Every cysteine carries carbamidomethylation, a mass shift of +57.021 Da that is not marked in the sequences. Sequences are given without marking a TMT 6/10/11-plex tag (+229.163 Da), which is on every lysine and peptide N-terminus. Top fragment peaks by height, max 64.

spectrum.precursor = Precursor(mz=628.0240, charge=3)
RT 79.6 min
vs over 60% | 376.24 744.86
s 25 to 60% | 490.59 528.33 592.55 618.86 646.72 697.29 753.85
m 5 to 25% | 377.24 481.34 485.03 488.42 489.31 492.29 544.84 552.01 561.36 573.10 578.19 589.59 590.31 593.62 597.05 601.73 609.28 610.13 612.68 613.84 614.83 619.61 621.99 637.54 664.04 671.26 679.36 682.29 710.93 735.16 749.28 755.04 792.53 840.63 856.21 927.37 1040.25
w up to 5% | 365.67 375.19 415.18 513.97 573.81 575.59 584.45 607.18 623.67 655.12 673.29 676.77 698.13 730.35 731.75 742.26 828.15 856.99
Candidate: NIYESLDEVTIK
P(correct): 0.90
Modifications: only the fixed ones
Formula: C79[13C]8H142N16[15N]2O27
Calculated monoisotopic mass: 1881.0501 Da
Bonds covered: 4 of 11
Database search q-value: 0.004
Protein: Ubiquitin carboxyl-terminal hydrolase 34 (Usp34, Q6ZQ93)
Position in protein: 2077-2088
Neutral mass: 1881.050 Da
Order not shown by the fragments: N1-E4, S5-V9
Annotation:
376.24  y1
489.31  y2
590.31  y3
749.28  b4
646.72  b9^2
697.29  b10^2
753.85  b11^2
744.86  b11-18^2
592.55  a3
621.99  precursor-18^3
377.24  y1+i

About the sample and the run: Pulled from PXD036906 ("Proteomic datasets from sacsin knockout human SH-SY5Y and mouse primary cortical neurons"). Origin (species): Mus musculus. The enzyme used for digestion was trypsin. Frag. method: CID. Fragment masses are of low resolution, good to about 0.5 m/z.